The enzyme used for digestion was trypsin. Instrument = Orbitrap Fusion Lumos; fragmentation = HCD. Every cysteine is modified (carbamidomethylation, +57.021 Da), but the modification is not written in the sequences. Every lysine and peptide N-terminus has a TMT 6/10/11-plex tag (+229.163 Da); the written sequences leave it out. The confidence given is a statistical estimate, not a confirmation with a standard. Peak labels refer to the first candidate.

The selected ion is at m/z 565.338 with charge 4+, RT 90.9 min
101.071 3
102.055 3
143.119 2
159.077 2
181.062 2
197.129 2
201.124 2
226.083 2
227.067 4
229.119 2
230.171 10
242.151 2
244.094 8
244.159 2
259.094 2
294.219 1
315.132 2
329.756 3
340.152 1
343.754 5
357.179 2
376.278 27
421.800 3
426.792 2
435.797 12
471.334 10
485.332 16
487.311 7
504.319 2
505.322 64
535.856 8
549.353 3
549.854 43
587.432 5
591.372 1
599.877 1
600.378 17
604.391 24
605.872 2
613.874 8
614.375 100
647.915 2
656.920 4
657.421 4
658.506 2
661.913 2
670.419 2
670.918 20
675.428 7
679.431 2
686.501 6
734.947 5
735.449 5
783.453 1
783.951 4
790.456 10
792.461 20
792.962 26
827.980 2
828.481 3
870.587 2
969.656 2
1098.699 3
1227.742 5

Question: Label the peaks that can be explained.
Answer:
| m/z | ion |
|---|---|
| 376.278 | y1 |
| 505.322 | y2 |
| 604.391 | y3 |
| 675.428 | y4 |
| 790.456 | y5 |
| 587.432 | b1 |
| 294.219 | b1(2+) |
| 686.501 | b2 |
| 343.754 | b2(2+) |
| 870.587 | b4 |
| 435.797 | b4(2+) |
| 969.656 | b5 |
| 485.332 | b5(2+) |
| 1098.699 | b6 |
| 549.854 | b6(2+) |
| 1227.742 | b7 |
| 614.375 | b7(2+) |
| 670.918 | b8(2+) |
| 734.947 | b9(2+) |
| 792.461 | b10(2+) |
| 827.980 | b11(2+) |
| 487.311 | y2-H2O |
| 244.159 | y2-H2O(2+) |
| 657.421 | y4-H2O |
| 426.792 | b4-H2O(2+) |
| 661.913 | b8-H2O(2+) |
| 783.453 | b10-H2O(2+) |
| 783.951 | b10-NH3(2+) |
| 658.506 | a2 |
| 197.129 | internal-VP |
| 201.124 | internal-VE-CO |
| 229.119 | internal-VE |
| 242.151 | internal-IQ |
| 244.094 | internal-QD |
| 259.094 | internal-EE |
| 315.132 | internal-QDA |
| 357.179 | internal-IQD |
| 101.071 | Imm-Q |
| 102.055 | Imm-E |
| 230.171 | cleaved tag |
| 735.449 | b9(2+) 13C |
| 792.962 | b10(2+) 13C |
| 828.481 | b11(2+) 13C |

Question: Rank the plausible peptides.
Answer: KVPSVEEIQDAVEK
Posterior probability: 99%
Lower-ranked matches: none

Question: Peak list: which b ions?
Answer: b1, b2, b4, b5, b6, b7, b8, b9, b10 and b11.

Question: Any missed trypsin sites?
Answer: 1 in total, after K1.

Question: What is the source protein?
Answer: Anaerobic ribonucleoside-triphosphate reductase (Dhaf_0351, B8G1P5), residues 57 to 70.

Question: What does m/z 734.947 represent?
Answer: The ion b9(2+) gives the peak at m/z 734.947; it corresponds to the first 9 residues (KVPSVEEIQ), charge 2+.